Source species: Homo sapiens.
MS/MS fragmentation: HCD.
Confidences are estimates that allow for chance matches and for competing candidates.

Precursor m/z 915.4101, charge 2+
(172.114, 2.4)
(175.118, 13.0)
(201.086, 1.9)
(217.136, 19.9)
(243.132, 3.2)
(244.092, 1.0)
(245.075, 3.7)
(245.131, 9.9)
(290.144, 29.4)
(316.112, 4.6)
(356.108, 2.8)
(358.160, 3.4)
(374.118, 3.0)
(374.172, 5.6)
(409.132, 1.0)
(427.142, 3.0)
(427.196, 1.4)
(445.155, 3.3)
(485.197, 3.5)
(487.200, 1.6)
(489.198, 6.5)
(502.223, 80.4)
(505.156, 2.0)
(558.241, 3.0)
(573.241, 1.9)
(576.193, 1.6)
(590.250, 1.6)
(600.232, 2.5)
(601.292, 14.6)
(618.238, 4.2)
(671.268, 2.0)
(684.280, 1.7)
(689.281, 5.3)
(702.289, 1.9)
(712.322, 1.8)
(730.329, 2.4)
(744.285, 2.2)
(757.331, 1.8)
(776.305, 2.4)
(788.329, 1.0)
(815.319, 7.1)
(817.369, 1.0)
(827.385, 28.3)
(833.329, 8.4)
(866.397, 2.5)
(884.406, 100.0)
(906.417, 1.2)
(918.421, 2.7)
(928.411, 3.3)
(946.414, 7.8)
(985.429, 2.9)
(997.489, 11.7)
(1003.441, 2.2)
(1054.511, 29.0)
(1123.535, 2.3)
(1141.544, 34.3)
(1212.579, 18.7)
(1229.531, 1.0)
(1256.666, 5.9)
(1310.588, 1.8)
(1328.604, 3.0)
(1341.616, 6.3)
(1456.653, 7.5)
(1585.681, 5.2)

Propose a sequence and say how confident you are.
MLEDEASGIGPEVPDDR (secure)

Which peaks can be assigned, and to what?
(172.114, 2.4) unassigned
(175.118, 13.0) y(1)
(201.086, 1.9) EA internal
(217.136, 19.9) a(2)
(243.132, 3.2) LE internal
(244.092, 1.0) unassigned
(245.075, 3.7) ED internal
(245.131, 9.9) b(2)
(290.144, 29.4) y(2)
(316.112, 4.6) DEA internal
(356.108, 2.8) EDE-H2O internal
(358.160, 3.4) LED internal
(374.118, 3.0) EDE internal
(374.172, 5.6) b(3)
(409.132, 1.0) unassigned
(427.142, 3.0) unassigned
(427.196, 1.4) unassigned
(445.155, 3.3) EDEA internal
(485.197, 3.5) y(4)-NH3
(487.200, 1.6) LEDE internal
(489.198, 6.5) b(4)
(502.223, 80.4) y(4)
(505.156, 2.0) unassigned
(558.241, 3.0) unassigned
(573.241, 1.9) unassigned
(576.193, 1.6) unassigned
(590.250, 1.6) a(5)
(600.232, 2.5) b(5)-H2O
(601.292, 14.6) y(5)
(618.238, 4.2) b(5)
(671.268, 2.0) b(6)-H2O
(684.280, 1.7) unassigned
(689.281, 5.3) b(6)
(702.289, 1.9) unassigned
(712.322, 1.8) y(6)-H2O
(730.329, 2.4) y(6)
(744.285, 2.2) unassigned
(757.331, 1.8) unassigned
(776.305, 2.4) b(7)
(788.329, 1.0) unassigned
(815.319, 7.1) b(8)-H2O
(817.369, 1.0) unassigned
(827.385, 28.3) y(7)
(833.329, 8.4) b(8)
(866.397, 2.5) y(8)-H2O
(884.406, 100.0) y(8)
(906.417, 1.2) unassigned
(918.421, 2.7) a(9)
(928.411, 3.3) b(9)-H2O
(946.414, 7.8) b(9)
(985.429, 2.9) b(10)-H2O
(997.489, 11.7) y(9)
(1003.441, 2.2) b(10)
(1054.511, 29.0) y(10)
(1123.535, 2.3) y(11)-H2O
(1141.544, 34.3) y(11)
(1212.579, 18.7) y(12)
(1229.531, 1.0) b(12)
(1256.666, 5.9) unassigned
(1310.588, 1.8) b(13)-H2O
(1328.604, 3.0) b(13)
(1341.616, 6.3) y(13)
(1456.653, 7.5) y(14)
(1585.681, 5.2) y(15)

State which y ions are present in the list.
y1, y2, y4, y5, y6, y7, y8, y9, y10, y11, y12, y13, y14 and y15.